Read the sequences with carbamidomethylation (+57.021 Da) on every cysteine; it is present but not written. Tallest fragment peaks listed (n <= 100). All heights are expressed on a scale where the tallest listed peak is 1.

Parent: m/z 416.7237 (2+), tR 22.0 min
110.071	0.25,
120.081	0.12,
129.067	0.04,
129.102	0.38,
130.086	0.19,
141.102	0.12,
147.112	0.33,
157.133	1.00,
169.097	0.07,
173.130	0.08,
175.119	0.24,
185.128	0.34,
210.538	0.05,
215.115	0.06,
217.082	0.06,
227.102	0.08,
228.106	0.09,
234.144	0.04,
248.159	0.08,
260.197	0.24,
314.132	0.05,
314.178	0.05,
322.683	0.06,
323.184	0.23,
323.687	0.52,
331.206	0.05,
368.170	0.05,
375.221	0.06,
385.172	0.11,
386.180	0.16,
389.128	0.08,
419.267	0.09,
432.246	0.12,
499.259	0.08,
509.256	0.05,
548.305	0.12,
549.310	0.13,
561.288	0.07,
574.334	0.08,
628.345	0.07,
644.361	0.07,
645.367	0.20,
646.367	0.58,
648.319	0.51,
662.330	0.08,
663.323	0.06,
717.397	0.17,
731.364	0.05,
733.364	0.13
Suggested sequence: ALSEGDLK
Certainty: confident, 99%
Other contenders: none
PTMs: none
Chemical formula: C35H61N9O14
Calculated monoisotopic mass: 831.4338 Da
Error: -1.1 ppm
Share of listed intensity explained: 42%
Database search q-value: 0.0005
Annotated peaks: y1-H2O at 129.10, y1-NH3 at 130.09, y1 at 147.11, a2 at 157.13, b2 at 185.13, y2 at 260.20, y3 at 375.22, int(SEGD) at 389.13, y4 at 432.25, y5 at 561.29, y6 at 648.32

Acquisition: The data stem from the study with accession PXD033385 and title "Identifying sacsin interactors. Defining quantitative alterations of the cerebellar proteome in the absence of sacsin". The study's record names Homo sapiens and Mus musculus. Proteins were cut into peptides with trypsin. Fragmentation by HCD.